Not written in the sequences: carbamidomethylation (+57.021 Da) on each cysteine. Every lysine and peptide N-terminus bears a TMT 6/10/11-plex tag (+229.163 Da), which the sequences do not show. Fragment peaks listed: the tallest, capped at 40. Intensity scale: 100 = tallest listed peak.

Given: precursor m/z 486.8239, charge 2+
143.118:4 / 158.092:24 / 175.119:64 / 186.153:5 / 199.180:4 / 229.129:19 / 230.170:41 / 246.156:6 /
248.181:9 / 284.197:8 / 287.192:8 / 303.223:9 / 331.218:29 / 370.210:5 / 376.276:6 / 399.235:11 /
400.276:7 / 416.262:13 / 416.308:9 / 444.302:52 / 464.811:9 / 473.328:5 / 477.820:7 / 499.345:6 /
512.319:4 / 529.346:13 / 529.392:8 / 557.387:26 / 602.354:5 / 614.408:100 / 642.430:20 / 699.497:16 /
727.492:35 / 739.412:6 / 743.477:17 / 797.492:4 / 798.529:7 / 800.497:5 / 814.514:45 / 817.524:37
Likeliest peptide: TLIGLAR
Conf.: 65%
Could also be: TILGIAR (15%); TILGLAR (15%)
I/L variants: identical fragment masses.
Ions assigned, assuming the first: b_4+ 614.41, y_1+ 175.12, b_2+ 444.30, tag ion 230.17, b_5+ 727.49, b_1+ 331.22, b_3+ 557.39, y_1-NH3+ 158.09, y_6+ 642.43, y_2-NH3+ 229.13, a_5+ 699.50, y_5+ 529.35, y_4+ 416.26, y_4-NH3+ 399.24, a_2+ 416.31, a_1+ 303.22, internal-LIG 284.20, a_3+ 529.39, b_6+ 798.53, precursor-H2O++ 477.82, y_2+ 246.16, y_5-NH3+ 512.32

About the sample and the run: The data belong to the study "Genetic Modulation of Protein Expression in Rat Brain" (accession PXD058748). Source organism: Rattus norvegicus. Conditions of this sample: material: whole brain. The protease used was trypsin. Instrument: Orbitrap Fusion, HCD.